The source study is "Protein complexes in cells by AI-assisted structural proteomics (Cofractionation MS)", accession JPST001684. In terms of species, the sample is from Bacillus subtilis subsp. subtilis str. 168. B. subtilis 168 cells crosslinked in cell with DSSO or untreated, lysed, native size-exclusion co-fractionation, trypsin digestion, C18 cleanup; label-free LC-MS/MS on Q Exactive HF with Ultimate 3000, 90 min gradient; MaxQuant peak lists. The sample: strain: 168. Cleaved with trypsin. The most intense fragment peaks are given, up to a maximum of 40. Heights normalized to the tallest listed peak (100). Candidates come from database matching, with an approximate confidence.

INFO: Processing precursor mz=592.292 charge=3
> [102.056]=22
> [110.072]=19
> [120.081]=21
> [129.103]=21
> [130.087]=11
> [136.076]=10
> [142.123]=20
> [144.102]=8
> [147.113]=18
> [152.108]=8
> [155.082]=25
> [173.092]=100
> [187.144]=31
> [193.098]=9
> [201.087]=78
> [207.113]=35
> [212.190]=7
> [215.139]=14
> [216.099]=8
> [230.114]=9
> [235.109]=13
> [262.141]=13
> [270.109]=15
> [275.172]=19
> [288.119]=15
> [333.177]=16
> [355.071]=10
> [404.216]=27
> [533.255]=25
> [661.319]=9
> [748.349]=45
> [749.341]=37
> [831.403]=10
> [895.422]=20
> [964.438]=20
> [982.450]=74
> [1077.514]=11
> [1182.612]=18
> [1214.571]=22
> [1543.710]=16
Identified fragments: y1 147.113, y3 404.216, y4 533.255, y6 749.341, y10 1077.514, y11 1214.571, y15++ 831.403, b2 215.139, y1-H2O 129.103, y1-NH3 130.087, y14-NH3 1543.710, a2 187.144, internal GSA 216.099, immonium E 102.056, immonium H 110.072, immonium F 120.081
Best hit: LTQAFHGSAITDEE(me)NK
P(correct): 55%
Alternatives: another sequence or form (45%)